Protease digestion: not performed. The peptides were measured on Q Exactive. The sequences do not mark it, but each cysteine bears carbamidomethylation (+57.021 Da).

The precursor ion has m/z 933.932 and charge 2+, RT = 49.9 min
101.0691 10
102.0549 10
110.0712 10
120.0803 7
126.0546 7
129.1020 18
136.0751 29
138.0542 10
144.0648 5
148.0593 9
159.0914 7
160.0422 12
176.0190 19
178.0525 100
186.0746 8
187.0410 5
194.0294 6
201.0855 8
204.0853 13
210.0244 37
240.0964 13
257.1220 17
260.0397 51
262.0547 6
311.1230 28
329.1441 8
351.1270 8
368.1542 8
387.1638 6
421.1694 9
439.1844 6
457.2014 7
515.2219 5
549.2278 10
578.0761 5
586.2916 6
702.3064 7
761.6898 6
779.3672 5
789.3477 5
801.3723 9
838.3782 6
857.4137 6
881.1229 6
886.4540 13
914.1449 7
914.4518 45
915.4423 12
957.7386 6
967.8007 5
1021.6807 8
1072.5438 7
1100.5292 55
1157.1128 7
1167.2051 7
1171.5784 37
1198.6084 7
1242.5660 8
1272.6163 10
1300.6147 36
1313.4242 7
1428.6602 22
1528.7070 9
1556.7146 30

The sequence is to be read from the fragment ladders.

The neutral mass is 1865.849 Da for the 2+ precursor at m/z 933.932.

Reading the y ions from the C-terminus, with water plus a proton (19.018) as the start:
y1 148.0593: +129.0415 = E
y2 311.1230: +163.0637 = Y
y3 439.1844: +128.0614 = Q
The whole peptide (MH+) lies 1427.67 above the last y ion, matching an unassigned stretch

b ladder from the N-terminus, baseline proton = 1.007:
b? 702.3064: +701.2991 = an unassigned stretch
b? 801.3723: +99.0659 = V
b? 914.4518: +113.0795 = L/I
b? 1100.5292: +186.0774 = W
b? 1171.5784: +71.0492 = A
b? 1300.6147: +129.0363 = E
b? 1428.6602: +128.0455 = Q
b? 1556.7146: +128.0544 = Q
Last b -> MH+ - H2O (whole peptide): 292.13 = an unassigned stretch

So far the sequence reads {701.2991}VLWAEQQYE, with masses in place of the unread parts. L stands for leucine or isoleucine, which have the same mass.

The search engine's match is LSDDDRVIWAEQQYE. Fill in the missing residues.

LSDDDR accounts for the 701.2991 gap (calc. 701.298).
Total: 1865.843 Da calculated, 1865.849 Da from the precursor.

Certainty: 99%
Ions assigned: 101.0691 (Imm-Q), 102.0549 (Imm-E), 136.0751 (Imm-Y), 148.0593 (y1), 159.0914 (Imm-W), 311.1230 (y2), 329.1441 (int. AEQ), 387.1638 (int. DDR), 421.1694 (y3-H2O), 439.1844 (y3), 457.2014 (int. AEQQ), 515.2219 (int. WAEQ), 549.2278 (y4-H2O), 586.2916 (b10^2), 702.3064 (b6), 801.3723 (b7), 914.4518 (b8), 1072.5438 (a9), 1100.5292 (b9), 1171.5784 (b10), 1272.6163 (a11), 1300.6147 (b11), 1428.6602 (b12), 1556.7146 (b13)